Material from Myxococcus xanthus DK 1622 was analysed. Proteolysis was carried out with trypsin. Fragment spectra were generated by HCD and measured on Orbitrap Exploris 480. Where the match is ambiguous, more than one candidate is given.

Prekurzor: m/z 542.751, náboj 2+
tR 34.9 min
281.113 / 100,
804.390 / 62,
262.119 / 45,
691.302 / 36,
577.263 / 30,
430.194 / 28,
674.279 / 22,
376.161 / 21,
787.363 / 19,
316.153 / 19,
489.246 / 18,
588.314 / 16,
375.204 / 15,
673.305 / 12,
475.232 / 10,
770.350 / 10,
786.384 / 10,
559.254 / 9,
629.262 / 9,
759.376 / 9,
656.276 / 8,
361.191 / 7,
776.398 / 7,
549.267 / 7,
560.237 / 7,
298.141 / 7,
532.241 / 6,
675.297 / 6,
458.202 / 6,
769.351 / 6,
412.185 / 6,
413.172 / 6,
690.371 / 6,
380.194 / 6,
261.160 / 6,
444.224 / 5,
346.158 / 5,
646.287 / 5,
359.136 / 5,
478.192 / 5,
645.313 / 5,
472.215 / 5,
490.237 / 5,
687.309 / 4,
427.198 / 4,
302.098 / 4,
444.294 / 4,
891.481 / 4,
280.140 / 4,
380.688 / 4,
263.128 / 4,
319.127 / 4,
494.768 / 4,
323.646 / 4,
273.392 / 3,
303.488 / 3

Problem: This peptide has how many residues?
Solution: 9 amino acid residues.

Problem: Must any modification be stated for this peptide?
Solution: No modification to report.

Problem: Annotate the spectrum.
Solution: {"281.113": "y2", "769.351": "y6", "316.153": "b3", "430.194": "b4", "577.263": "b5", "691.302": "b6", "804.390": "b7", "298.141": "b3-H2O", "412.185": "b4-H2O", "413.172": "b4-NH3", "559.254": "b5-H2O", "560.237": "b5-NH3", "674.279": "b6-NH3", "786.384": "b7-H2O", "787.363": "b7-NH3", "549.267": "a5", "776.398": "a7", "261.160": "internal IF", "262.119": "internal NF", "375.204": "internal FNI", "376.161": "internal NFN", "475.232": "internal VNFN", "489.246": "internal NFNI"}

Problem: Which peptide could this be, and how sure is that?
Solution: SEVNFNIFD
Estimated confidence: 0.98
Runners-up: n/a

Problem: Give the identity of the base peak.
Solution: Peak m/z 281.113 -> y2: the last 2 residues (FD), charge 1+.

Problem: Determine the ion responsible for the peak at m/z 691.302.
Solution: The ion b6 gives the peak at m/z 691.302; it corresponds to the first 6 residues (SEVNFN), charge 1+.